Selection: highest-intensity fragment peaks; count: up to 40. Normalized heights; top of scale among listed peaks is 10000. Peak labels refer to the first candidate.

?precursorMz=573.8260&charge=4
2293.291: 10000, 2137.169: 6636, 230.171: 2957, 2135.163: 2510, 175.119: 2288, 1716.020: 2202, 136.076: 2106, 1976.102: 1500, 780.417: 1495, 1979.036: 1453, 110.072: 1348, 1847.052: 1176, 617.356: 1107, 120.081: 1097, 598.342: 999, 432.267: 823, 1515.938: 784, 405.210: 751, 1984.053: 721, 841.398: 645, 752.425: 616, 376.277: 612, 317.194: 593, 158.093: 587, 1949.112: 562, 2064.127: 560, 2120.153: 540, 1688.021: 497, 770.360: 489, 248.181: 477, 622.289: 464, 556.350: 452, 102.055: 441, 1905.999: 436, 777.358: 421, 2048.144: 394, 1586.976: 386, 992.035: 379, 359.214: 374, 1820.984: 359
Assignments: y1 at 175.119, y3 at 317.194, y7 at 777.358, b1 at 359.214, b7 at 1515.938, b8 at 1586.976, b9 at 1716.020, b10 at 1847.052, b11 at 1976.102, y1-NH3 at 158.093, a9 at 1688.021, imm E at 102.055, tag ion at 230.171
ID: (+229.16)-EAK(+229.16)EK(+229.16)LEAEMEAAR
ID confidence: very strong, 99%
PTMs: a TMT 6/10/11-plex tag on the N-terminus, a TMT 6/10/11-plex tag on K3 and a TMT 6/10/11-plex tag on K5; Molecular formula: C90[13C]12H173N22[15N]3O31S; Calculated mass: 2291.2764 Da; Bond coverage: 7 of 13; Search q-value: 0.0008; Precursor neutral mass: 2291.275 Da

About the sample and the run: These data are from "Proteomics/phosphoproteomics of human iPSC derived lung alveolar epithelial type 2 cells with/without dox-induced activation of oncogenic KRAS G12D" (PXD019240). The origin of the sample is Homo sapiens. Sample details: strain: iPSC line with NKX2-1 GFP and SFTPC tdTomato reporters; material: iPSC-derived alveolar epithelial type 2 cells; genotype: doxycycline-inducible KRAS G12D in AAVS1; extract: whole proteome; tmt mix: doxycycline vs vehicle. The enzyme used for digestion was trypsin. The mass spectrometer was Q Exactive HF-X. The software merged each recognised isotope cluster into one peak at charge 1.